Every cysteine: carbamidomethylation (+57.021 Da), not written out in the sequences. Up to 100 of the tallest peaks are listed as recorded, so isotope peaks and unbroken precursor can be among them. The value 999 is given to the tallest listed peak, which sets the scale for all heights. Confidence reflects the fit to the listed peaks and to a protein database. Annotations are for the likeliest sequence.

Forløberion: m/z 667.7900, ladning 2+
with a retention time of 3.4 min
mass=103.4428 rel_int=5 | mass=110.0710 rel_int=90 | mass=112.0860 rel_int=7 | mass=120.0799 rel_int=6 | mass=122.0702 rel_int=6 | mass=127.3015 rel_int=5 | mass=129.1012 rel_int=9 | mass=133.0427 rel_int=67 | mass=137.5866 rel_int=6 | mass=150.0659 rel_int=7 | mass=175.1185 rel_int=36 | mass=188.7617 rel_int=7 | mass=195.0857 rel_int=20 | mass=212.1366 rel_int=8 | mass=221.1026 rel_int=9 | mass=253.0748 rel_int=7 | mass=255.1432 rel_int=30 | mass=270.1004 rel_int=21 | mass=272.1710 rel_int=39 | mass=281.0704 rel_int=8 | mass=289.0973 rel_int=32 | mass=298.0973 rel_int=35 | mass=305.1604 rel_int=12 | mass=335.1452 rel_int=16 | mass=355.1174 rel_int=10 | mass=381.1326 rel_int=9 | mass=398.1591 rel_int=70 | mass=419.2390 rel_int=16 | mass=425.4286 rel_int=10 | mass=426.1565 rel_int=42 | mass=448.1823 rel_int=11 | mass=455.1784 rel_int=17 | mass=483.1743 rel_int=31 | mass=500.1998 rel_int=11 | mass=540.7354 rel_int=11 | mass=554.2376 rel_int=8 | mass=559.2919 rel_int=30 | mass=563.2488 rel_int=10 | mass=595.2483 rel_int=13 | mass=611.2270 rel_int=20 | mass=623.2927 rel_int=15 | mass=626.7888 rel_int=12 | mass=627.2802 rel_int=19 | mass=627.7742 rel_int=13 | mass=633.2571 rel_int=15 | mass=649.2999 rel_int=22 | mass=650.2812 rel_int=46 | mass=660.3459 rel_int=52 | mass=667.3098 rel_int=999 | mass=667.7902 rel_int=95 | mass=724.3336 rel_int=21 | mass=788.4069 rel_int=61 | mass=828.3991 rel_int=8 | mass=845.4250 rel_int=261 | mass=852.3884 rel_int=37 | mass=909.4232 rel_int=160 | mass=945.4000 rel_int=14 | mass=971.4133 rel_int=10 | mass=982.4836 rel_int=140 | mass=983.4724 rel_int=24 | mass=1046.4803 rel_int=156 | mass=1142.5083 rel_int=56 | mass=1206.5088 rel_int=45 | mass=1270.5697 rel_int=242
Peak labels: 110.0710 = immonium H; 112.0860 = immonium R-NH3; 120.0799 = immonium F; 133.0427 = immonium C(cam); 175.1185 = y1; 255.1432 = y2-NH3; 272.1710 = y2; 289.0973 = b3; 355.1174 = internal-CHG; 398.1591 = a4; 419.2390 = y3; 426.1565 = b4; 455.1784 = a5; 483.1743 = b5; 595.2483 = y10-NH3(2+); 611.2270 = b6; 623.2927 = y5; 660.3459 = y6-CH4SO; 667.7902 = parent(2+); 724.3336 = y6; 788.4069 = y7-CH4SO; 845.4250 = y8-CH4SO; 852.3884 = y7; 909.4232 = y8; 982.4836 = y9-CH4SO; 1046.4803 = y9; 1142.5083 = y10-CH4SO; 1206.5088 = y10
Proposed peptide: GACHGQTGM[Oxidation]FPR, very high
Formula: C54H83N19O17S2
Cleavages seen: 9 of 11
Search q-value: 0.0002
Precursor neutral mass: 1333.565 Da

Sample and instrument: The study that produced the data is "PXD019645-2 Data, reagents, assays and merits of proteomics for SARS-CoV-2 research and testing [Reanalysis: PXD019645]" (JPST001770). Digestion was done with trypsin. Acquired on Orbitrap Fusion Lumos.